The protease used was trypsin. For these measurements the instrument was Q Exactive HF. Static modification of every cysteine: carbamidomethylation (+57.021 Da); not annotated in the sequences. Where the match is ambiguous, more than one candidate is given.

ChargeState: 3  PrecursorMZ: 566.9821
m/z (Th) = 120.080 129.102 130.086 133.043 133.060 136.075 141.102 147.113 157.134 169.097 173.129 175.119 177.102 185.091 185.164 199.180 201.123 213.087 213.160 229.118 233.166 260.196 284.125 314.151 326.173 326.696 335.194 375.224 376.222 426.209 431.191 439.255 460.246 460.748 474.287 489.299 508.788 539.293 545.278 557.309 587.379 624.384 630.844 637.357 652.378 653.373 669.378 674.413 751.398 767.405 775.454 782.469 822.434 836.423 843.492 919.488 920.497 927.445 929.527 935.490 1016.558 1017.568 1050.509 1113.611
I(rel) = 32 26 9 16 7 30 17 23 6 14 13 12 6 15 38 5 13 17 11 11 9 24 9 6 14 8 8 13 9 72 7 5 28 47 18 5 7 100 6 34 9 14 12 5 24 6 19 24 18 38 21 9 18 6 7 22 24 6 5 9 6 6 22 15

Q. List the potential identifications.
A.
* DPILFPSFIHTQKR | 0.99

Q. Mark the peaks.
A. 120.080 (imm. F), 175.119 (y1), 185.091 (a2), 213.087 (b2), 326.173 (b3), 335.194 (y5 2+), 439.255 (b4), 508.788 (y8 2+), 557.309 (y9 2+), 630.844 (y10 2+), 669.378 (y5), 782.469 (y6), 929.527 (y7), 1016.558 (y8), 1017.568 (y8 isotope), 1113.611 (y9)